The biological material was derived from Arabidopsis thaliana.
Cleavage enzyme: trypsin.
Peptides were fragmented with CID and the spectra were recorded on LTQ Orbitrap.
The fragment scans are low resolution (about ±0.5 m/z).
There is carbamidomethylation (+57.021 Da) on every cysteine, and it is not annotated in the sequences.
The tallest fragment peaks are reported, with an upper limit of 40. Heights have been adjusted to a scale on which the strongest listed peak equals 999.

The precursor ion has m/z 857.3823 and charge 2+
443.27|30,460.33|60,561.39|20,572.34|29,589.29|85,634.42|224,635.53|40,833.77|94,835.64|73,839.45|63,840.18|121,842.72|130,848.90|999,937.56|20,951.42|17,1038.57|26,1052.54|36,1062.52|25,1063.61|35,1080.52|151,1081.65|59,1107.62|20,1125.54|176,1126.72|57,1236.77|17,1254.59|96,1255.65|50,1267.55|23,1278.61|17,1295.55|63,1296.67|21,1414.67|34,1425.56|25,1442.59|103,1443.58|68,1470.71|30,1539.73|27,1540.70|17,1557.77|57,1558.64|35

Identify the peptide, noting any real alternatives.
RSSEESTSSESGAFPR - near certain, 99%

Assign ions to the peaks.
443.27 b4-NH3; 460.33 b4; 572.34 b5-NH3; 589.29 b5; 634.42 y6; 635.53 y6 M+1; 951.42 b9; 1038.57 y10; 1052.54 a10; 1062.52 b10-H2O; 1063.61 b10-NH3; 1080.52 b10; 1081.65 b10 M+1; 1107.62 y11-H2O; 1125.54 y11; 1126.72 y11 M+1; 1254.59 y12; 1255.65 y12 M+1; 1267.55 a13; 1278.61 b13-NH3; 1295.55 b13; 1296.67 b13 M+1; 1414.67 a14; 1425.56 b14-NH3; 1442.59 b14; 1443.58 b14 M+1; 1470.71 y14; 1557.77 y15; 1558.64 y15 M+1

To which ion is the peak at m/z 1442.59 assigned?
The signal at m/z 1442.59 is annotated b14: the first 14 residues (RSSEESTSSESGAF), charge 1+.

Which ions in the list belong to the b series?
b4, b5, b9, b10, b13 and b14.

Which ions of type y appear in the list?
y6, y10, y11, y12, y14 and y15.